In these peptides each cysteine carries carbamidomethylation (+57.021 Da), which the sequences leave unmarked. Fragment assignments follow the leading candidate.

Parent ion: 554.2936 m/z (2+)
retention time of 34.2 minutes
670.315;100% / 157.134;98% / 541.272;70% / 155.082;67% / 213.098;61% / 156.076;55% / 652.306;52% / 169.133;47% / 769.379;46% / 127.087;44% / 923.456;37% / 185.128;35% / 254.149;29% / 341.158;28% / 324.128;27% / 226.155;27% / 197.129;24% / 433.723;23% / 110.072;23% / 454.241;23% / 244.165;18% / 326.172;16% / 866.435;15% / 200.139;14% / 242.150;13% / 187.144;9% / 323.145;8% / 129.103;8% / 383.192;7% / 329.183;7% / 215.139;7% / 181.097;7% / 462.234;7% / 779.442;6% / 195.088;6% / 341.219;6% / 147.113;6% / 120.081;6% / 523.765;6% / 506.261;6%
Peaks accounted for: y1 = 156.076, y2 = 213.098, y3 = 341.158, y4 = 454.241, y5 = 541.272, y6 = 670.315, y7 = 769.379, y8 = 866.435, y8^2 = 433.723, y9 = 923.456, y9^2 = 462.234, b2 = 185.128, b3 = 242.150, y2-H2O = 195.088, y3-H2O = 323.145, y3-NH3 = 324.128, y6-H2O = 652.306, a2 = 157.134, internal GP-CO = 127.087, internal GP = 155.082, internal PV-CO = 169.133, internal PV = 197.129, internal GPV = 254.149, internal PVE = 326.172, internal SLQ = 329.183, internal GPVE = 383.192, imm(H) = 110.072
First choice: ALGPVESLQGH
Conf.: very strong, 99%
Explained intensity: 89% | Backbone bonds with an ion: 9 of 10 | Protein: Lethal(2) giant larvae protein homolog 1 (LLGL1, Q15334) | Protein's organism: Homo sapiens | Measured neutral mass: 1106.573 Da

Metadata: In terms of species, the sample is from Homo sapiens. The technique used to fragment the peptides was HCD.